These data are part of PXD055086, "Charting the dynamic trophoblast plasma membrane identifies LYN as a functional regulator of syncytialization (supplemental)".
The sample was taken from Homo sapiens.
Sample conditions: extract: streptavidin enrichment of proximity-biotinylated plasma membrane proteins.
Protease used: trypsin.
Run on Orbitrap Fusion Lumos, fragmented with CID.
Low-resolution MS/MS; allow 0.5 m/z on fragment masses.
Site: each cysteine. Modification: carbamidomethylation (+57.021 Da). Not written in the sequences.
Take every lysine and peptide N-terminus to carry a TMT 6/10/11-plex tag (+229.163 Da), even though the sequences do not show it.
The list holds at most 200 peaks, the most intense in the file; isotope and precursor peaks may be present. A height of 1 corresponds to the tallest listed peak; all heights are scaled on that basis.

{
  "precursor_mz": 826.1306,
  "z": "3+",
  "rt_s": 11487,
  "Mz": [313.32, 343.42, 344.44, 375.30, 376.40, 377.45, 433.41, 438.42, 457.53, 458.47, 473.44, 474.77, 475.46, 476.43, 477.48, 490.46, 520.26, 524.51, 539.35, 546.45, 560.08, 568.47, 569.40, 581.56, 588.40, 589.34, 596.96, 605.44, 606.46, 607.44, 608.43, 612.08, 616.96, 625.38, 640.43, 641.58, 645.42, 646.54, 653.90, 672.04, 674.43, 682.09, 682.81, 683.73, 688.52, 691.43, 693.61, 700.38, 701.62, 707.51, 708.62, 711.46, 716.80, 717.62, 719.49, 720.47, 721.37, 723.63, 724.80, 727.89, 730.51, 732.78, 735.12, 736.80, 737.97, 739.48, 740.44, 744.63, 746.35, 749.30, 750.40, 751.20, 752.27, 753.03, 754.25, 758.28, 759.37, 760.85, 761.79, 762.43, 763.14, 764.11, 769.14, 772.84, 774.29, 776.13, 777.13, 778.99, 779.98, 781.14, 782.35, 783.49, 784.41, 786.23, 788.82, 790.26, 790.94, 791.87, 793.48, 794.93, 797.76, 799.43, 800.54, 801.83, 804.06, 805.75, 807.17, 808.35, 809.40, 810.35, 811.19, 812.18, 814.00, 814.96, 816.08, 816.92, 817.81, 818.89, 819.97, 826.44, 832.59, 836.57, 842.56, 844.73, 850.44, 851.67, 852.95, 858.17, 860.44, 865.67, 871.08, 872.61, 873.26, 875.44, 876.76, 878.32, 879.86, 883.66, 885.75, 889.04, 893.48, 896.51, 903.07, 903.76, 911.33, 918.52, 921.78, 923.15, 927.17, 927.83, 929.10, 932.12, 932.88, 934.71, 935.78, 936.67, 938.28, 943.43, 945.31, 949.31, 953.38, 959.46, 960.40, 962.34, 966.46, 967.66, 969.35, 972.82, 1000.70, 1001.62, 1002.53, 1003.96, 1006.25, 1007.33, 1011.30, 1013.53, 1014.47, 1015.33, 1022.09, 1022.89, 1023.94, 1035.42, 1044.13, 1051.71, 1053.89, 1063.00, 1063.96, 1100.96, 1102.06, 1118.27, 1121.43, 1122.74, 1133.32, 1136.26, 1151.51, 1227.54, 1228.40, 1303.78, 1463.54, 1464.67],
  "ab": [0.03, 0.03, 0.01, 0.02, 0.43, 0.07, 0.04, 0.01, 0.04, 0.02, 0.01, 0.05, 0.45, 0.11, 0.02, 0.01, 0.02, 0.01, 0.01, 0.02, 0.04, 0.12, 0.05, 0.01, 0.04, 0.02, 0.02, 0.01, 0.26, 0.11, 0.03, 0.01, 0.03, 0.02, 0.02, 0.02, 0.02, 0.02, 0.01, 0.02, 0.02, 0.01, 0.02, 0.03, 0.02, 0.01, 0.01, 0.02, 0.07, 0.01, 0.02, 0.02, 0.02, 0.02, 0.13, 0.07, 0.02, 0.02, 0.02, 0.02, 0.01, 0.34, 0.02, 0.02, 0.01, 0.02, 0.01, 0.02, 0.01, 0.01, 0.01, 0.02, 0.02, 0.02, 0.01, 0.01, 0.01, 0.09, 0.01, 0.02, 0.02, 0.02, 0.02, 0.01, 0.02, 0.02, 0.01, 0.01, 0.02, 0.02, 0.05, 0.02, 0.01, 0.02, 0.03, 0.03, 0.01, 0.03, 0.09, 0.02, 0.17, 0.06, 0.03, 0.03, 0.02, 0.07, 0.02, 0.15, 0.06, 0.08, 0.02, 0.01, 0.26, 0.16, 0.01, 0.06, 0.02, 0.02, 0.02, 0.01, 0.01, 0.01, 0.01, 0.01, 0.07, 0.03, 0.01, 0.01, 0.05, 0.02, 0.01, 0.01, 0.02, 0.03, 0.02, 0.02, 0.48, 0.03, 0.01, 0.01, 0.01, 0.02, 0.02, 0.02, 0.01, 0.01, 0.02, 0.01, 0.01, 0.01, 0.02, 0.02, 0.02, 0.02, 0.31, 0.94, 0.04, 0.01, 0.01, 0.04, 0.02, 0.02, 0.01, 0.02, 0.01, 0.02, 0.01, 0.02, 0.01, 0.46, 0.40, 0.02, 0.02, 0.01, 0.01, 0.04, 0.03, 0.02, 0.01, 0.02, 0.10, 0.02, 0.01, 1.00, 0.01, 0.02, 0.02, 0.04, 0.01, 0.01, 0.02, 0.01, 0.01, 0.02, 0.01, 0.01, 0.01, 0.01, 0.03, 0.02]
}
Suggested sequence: LPQPPICTIDVYMIMVK - probable, 90%
Intensity explained: 35% | Cleavages seen: 8 of 16 | Measured neutral mass: 2475.370 Da | Residues whose order the peaks leave open: P2-Q3, P4-V11
Peak labels:
376.40	y1
475.46	y2
606.46	y3
719.49	y4
343.42	b1
568.47	b3
732.78	b11^2
814.00	b12^2
879.86	b13^2
935.78	b14^2
1001.62	b15^2
377.45	y1 M+1
476.43	y2 M+1
569.40	b3 M+1
607.44	y3 M+1
720.47	y4 M+1